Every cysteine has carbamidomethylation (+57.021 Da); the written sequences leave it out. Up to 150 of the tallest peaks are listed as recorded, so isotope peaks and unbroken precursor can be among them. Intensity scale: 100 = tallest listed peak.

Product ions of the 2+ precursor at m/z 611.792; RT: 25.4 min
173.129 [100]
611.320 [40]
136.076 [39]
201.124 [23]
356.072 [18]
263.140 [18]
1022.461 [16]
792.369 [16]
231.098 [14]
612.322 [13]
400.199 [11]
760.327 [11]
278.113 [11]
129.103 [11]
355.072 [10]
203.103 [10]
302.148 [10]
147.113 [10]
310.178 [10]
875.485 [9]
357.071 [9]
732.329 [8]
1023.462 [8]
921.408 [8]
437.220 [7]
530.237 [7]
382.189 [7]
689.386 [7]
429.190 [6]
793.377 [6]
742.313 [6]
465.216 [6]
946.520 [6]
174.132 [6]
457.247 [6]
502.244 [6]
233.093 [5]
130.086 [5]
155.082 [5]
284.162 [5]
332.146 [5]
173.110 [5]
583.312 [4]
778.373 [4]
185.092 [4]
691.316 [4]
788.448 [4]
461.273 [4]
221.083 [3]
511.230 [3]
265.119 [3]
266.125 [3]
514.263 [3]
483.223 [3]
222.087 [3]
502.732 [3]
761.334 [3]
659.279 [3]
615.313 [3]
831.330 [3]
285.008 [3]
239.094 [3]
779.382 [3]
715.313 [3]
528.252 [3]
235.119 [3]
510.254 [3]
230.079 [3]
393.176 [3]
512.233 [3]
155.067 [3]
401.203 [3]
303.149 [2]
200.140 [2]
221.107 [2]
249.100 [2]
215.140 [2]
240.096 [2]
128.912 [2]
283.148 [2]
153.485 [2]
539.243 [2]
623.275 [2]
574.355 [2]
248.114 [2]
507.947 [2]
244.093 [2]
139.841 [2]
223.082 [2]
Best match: SITETYQHPF
Estimated probability: 0.99
Calculated mass: 1221.5666 Da | Measured neutral mass: 1221.569 Da
Labelled peaks: 136.076 imm(Y), 173.129 a2, 174.132 a2 M+1, 201.124 b2, 203.103 internal TE-CO, 215.140 internal IT, 231.098 internal TE, 235.119 internal HP, 263.140 y2, 265.119 internal TY, 266.125 internal QH, 284.162 b3-H2O, 332.146 internal TET, 382.189 y3-H2O, 393.176 internal TYQ, 400.199 y3, 401.203 y3 M+1, 429.190 internal YQH, 502.732 y8-H2O^2+, 511.230 y4-NH3, 528.252 y4, 530.237 internal TYQH, 691.316 y5, 792.369 y6, 793.377 y6 M+1, 921.408 y7, 1022.461 y8, 1023.462 y8 M+1

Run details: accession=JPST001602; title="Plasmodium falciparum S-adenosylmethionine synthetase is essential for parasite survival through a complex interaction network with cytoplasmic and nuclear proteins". Sample conditions: organism: Plasmodium falciparum; strain: NF54; extract: streptavidin pull-down of biotinylated proteins; method: nanoLC-MS/MS Orbitrap Exploris 480 DDA positive mode. The peptides come from proteins digested with trypsin. The data were collected using HCD fragmentation.